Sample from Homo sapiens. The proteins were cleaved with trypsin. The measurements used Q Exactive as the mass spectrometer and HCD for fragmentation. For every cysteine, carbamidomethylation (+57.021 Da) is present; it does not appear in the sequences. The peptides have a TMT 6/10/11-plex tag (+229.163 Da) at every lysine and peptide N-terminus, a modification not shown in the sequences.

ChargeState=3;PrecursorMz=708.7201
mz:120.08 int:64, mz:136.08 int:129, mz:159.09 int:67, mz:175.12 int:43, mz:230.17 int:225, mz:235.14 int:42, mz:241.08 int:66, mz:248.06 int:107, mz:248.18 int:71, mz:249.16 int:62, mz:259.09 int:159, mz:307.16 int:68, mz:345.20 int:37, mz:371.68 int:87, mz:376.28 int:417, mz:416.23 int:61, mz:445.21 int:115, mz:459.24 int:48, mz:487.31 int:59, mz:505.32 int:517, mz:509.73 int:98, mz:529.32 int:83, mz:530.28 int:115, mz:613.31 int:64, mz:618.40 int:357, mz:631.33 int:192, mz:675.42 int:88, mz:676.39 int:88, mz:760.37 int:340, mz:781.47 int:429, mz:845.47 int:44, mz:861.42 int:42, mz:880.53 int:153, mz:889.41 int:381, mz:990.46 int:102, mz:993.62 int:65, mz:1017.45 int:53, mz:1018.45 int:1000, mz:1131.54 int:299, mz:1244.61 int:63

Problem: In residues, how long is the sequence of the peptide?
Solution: Peptide length = 14 residues.

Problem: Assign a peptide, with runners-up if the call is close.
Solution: DNATEEEILVYLEK
Conf.: 99%

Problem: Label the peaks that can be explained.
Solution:
136.08	immonium Y
230.17	tag ion
241.08	EE-H2O internal
259.09	EE internal
345.20	b1
376.28	y1
459.24	b2
487.31	y2-H2O
505.32	y2
530.28	b3
613.31	b4-H2O
618.40	y3
631.33	b4
760.37	b5
781.47	y4
861.42	a6
880.53	y5
889.41	b6
990.46	a7
993.62	y6
1018.45	b7
1131.54	b8
1244.61	b9

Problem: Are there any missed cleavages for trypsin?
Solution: Zero.

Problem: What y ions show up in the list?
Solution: y1, y2, y3, y4, y5 and y6.

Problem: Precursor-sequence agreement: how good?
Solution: Using the theoretical m/z of 708.7207, one obtains an error of -0.9 ppm.

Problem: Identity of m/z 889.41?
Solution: m/z 889.41 = b6; the first 6 residues (DNATEE), charge 1+.